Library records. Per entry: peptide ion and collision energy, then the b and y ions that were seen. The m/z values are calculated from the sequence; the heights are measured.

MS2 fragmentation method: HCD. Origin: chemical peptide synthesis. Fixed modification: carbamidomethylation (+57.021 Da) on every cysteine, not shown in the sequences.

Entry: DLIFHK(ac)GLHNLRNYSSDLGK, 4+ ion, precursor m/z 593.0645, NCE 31
147.113 21 y(1)
204.134 22 y(2)
229.118 38 b(2)
317.218 35 y(3)
342.202 5 b(3)
576.804 3 y(10)++
581.976 8 y(15)+++
627.662 82 y(16)+++
633.826 9 y(11)++
676.685 100 y(17)+++
685.013 13 b(17)+++
702.355 11 y(12)++
714.380 75 y(18)+++
787.408 40 y(14)++
796.435 7 b(6)
872.460 54 y(15)++
940.990 10 y(16)++
1027.016 11 b(17)++

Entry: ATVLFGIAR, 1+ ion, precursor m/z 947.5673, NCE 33
173.092 11 b(2)
175.119 100 y(1)
246.156 14 y(2)
272.160 36 b(3)
359.240 5 y(3)
385.245 49 b(4)
416.262 16 y(4)
532.313 16 b(5)
563.330 23 y(5)
589.334 34 b(6)
676.414 7 y(6)
702.419 11 b(7)

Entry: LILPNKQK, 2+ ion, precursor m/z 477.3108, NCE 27
147.113 3 y(1)
227.175 81 b(2)
275.171 2 y(2)
307.685 11 y(5)++
340.259 10 b(3)
364.227 53 y(6)++
403.266 2 y(3)
420.769 9 y(7)++
517.309 3 y(4)
614.362 100 y(5)
727.446 74 y(6)
807.509 3 b(7)
840.530 6 y(7)

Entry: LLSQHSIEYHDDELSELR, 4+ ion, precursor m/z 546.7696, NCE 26
175.119 1 y(1)
227.175 9 b(2)
288.203 8 y(2)
417.246 2 y(3)
504.278 10 y(4)
523.239 1 b(13)+++
557.262 2 y(9)++
581.604 12 y(14)+++
617.362 3 y(5)
624.290 1 y(15)+++
638.794 6 y(10)++
653.301 100 y(16)+++
690.996 49 y(17)+++
703.315 3 y(11)++
746.404 3 y(6)
759.857 4 y(12)++
784.355 10 b(13)++
803.373 10 y(13)++
840.897 2 b(14)++
861.431 2 y(7)
871.903 11 y(14)++
976.458 5 y(8)

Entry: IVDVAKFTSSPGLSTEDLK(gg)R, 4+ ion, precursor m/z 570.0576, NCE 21
175.119 2 y(1)
213.160 21 b(2)
328.187 3 b(3)
410.554 4 y(10)+++
417.257 3 y(2)
427.255 2 b(4)
438.233 4 y(6)++
439.565 1 y(11)+++
481.749 5 y(7)++
498.292 1 b(5)
530.341 2 y(3)
538.291 2 y(8)++
551.281 2 y(14)+++
566.801 1 y(9)++
601.824 3 b(12)++
615.328 19 y(10)++
617.658 3 y(16)+++
645.368 7 y(4)
650.681 5 y(17)+++
658.366 1 b(13)++
658.844 4 y(11)++
689.023 100 y(18)+++
701.882 1 b(14)++
702.360 5 y(12)++
722.046 19 y(19)+++
752.884 2 y(13)++
774.410 6 y(5)
826.418 1 y(14)++
875.458 5 y(6)
962.490 7 y(7)
1048.567 2 b(10)

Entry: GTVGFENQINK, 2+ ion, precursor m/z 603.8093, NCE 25
147.113 16 y(1)
159.076 21 b(2)
258.145 7 b(3)
261.156 47 y(2)
315.166 20 b(4)
374.240 15 y(3)
446.730 11 y(7)++
462.235 7 b(5)
475.241 6 y(8)++
502.298 6 y(4)
524.775 81 y(9)++
575.299 3 y(10)++
591.277 2 b(6)
616.341 24 y(5)
745.384 41 y(6)
833.379 2 b(8)
892.452 30 y(7)
946.463 4 b(9)
949.474 100 y(8)
1048.542 12 y(9)
1060.506 2 b(10)

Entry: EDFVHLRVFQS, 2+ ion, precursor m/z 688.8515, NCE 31
106.050 2 y(1)
234.108 12 y(2)
245.077 48 b(2)
381.177 7 y(3)
392.145 53 b(3)
443.748 59 y(7)++
449.233 20 b(7)++
493.283 11 y(8)++
498.767 12 b(8)++
566.817 17 y(9)++
572.301 19 b(9)++
624.330 11 y(10)++
628.273 15 b(5)
636.346 78 y(5)
741.357 8 b(6)
749.430 61 y(6)
886.489 100 y(7)
897.458 11 b(7)
985.558 21 y(8)
996.526 8 b(8)
1132.626 6 y(9)
1143.595 14 b(9)

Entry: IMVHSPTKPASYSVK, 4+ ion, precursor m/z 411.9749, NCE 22
147.113 4 y(1)
241.133 3 b(4)++
245.132 3 b(2)
284.649 4 b(5)++
333.213 2 y(3)
359.869 4 y(10)+++
376.203 26 y(7)++
388.880 3 y(11)+++
434.566 18 y(12)+++
440.250 2 y(8)++
467.589 34 y(13)+++
481.259 3 b(4)
490.774 1 y(9)++
496.277 2 y(4)
511.269 100 y(14)+++
539.301 17 y(10)++
582.817 19 y(11)++
583.309 16 y(5)
651.346 14 y(12)++
654.346 3 y(6)
700.880 4 y(13)++
751.398 16 y(7)

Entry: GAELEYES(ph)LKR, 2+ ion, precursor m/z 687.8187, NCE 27
129.066 45 b(2)
175.119 30 y(1)
258.108 100 b(3)
303.214 11 y(2)
371.193 38 b(4)
416.298 14 y(3)
500.235 32 b(5)
559.268 27 y(8)++
583.296 20 y(4)
623.789 16 y(9)++
663.298 8 b(6)
712.339 12 y(5)
792.341 3 b(7)
875.402 62 y(6)
1004.445 43 y(7)
1117.529 21 y(8)
1246.572 4 y(9)

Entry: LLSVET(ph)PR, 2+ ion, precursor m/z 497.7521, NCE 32
175.119 18 y(1)
227.175 35 b(2)
272.172 100 y(2)
314.207 6 b(3)
341.152 3 y(5)++
582.228 13 y(4)
681.297 18 y(5)
768.329 97 y(6)
881.413 14 y(7)

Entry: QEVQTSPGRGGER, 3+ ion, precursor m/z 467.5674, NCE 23
175.119 1 y(1)
258.108 10 b(2)
357.177 7 b(3)
364.694 23 y(7)++
408.210 36 y(8)++
458.733 100 y(9)++
522.763 67 y(10)++
572.297 54 y(11)++
636.818 8 y(12)++

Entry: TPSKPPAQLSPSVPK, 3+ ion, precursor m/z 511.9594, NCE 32
147.113 25 y(1)
199.108 18 b(2)
244.166 100 y(2)
264.163 14 y(5)++
286.140 2 b(3)
307.679 3 y(6)++
340.192 3 b(7)++
343.234 3 y(3)
404.222 7 b(8)++
414.235 5 b(4)
430.266 3 y(4)
460.764 4 b(9)++
504.280 4 b(10)++
511.287 21 b(5)
512.295 10 y(10)++
527.319 52 y(5)
552.806 2 b(11)++
560.822 69 y(11)++
596.322 2 b(12)++
614.351 25 y(6)
624.869 6 y(12)++
668.385 21 y(13)++
679.377 4 b(7)
716.912 16 y(14)++
727.435 15 y(7)
807.436 9 b(8)
855.493 3 y(8)
920.520 2 b(9)
926.531 2 y(9)
1007.552 3 b(10)
1023.583 6 y(10)
1120.636 11 y(11)